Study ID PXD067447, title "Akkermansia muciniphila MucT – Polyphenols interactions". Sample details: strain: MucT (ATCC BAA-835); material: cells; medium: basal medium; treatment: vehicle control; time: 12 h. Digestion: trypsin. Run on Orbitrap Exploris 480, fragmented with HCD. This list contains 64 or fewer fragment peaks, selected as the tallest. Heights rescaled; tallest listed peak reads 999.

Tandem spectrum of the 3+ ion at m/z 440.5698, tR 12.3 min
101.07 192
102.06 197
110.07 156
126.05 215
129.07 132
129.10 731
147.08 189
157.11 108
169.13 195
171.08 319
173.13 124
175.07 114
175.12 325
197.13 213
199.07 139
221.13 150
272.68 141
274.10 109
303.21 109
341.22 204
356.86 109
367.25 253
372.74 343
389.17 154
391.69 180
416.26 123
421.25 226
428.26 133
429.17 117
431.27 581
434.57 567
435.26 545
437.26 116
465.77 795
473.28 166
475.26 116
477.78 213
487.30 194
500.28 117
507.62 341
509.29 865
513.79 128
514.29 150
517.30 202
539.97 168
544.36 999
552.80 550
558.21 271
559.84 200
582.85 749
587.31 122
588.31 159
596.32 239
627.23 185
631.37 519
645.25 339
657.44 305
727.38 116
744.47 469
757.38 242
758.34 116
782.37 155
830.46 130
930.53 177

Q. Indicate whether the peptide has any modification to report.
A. Modifications to report: none.

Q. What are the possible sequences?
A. {"QSSSGESLLQRK": "very strong"}

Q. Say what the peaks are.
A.
101.07 a1
102.06 immonium E
129.10 y1-H2O
147.08 int(SS-CO)
175.07 int(SS)
199.07 b2-NH3
272.68 y4++
274.10 int(SGE)
303.21 y2
372.74 y6++
428.26 y7-H2O++
429.17 b5-H2O
431.27 y3
434.57 parent-H2O+++
437.26 y7++
465.77 y8++
500.28 y9-H2O++
509.29 y9++
544.36 y4
552.80 y10++
558.21 b6-H2O
596.32 y11++
645.25 b7-H2O
657.44 y5
744.47 y6
930.53 y8
Further peaks fit a co-eluting peptide: RPIPIRDGQIR, 3+, precursor 440.93. Ions: y1 175.12, b3 367.25, y3 416.26, y4 473.28, y5 588.31